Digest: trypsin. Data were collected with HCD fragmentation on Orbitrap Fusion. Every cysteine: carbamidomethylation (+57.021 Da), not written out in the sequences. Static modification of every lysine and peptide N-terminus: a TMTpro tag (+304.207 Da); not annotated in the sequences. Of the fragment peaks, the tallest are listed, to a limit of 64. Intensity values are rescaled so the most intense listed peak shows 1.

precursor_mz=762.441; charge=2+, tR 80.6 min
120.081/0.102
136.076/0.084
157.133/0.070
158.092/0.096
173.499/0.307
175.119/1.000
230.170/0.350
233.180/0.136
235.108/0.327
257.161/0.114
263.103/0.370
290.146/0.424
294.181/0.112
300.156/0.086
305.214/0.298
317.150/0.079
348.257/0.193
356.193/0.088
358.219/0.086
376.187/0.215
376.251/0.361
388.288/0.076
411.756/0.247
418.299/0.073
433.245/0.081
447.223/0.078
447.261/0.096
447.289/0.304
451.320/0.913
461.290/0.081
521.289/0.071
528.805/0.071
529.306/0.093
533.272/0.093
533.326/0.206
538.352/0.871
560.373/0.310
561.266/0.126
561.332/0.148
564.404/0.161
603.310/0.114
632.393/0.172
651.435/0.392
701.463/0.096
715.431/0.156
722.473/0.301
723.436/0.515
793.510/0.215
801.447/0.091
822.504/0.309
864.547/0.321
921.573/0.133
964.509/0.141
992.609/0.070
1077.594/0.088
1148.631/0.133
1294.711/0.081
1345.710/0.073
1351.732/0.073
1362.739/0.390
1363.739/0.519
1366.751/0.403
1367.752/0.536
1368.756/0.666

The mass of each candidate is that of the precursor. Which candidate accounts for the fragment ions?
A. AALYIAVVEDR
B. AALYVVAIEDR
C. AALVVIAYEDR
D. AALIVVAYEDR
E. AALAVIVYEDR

B. In terms of matched b and y ions, the counts are 10 for A, 14 for B, 8 for C, 8 for D and 8 for E.

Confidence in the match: 99%
Interpreted peaks:
| m/z | ion |
|---|---|
| 175.119 | y1 |
| 290.146 | y2 |
| 603.310 | y5 |
| 801.447 | y7 |
| 964.509 | y8 |
| 1077.594 | y9 |
| 1148.631 | y10 |
| 376.251 | b1 |
| 447.289 | b2 |
| 560.373 | b3 |
| 723.436 | b4 |
| 822.504 | b5 |
| 921.573 | b6 |
| 992.609 | b7 |
| 158.092 | y1-NH3 |
| 348.257 | a1 |
| 433.245 | YVVA internal |
| 447.261 | ALYV internal |
| 136.076 | imm(Y) |
| 305.214 | intact tag |